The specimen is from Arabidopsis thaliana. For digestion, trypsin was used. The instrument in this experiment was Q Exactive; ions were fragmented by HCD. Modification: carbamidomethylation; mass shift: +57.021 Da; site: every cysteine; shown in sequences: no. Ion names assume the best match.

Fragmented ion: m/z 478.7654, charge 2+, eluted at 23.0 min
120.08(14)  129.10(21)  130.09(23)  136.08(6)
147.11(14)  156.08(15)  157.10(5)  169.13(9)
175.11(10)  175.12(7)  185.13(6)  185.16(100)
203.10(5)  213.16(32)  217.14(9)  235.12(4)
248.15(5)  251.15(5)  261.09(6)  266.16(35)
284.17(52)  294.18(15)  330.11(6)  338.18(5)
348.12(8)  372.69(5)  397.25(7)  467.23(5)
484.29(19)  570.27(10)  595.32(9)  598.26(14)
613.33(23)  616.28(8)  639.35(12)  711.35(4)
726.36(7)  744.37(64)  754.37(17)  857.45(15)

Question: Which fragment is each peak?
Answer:
* 129.10 = y1-H2O
* 130.09 = y1-NH3
* 147.11 = y1
* 185.16 = a2
* 213.16 = b2
* 251.15 = internal IH
* 261.09 = internal ME
* 266.16 = y2-H2O
* 284.17 = y2
* 330.11 = internal MES-H2O
* 338.18 = internal SIH
* 348.12 = internal MES
* 372.69 = y6^2+
* 397.25 = y3
* 467.23 = internal ESIH
* 484.29 = y4
* 595.32 = y5-H2O
* 613.33 = y5
* 726.36 = y6-H2O
* 744.37 = y6
* 857.45 = y7

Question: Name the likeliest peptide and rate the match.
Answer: VLMESIHK
ID confidence: 99%
Close rivals: n/a

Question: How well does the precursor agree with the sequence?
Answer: With a calculated m/z of 478.7653, the error comes to +0.2 ppm.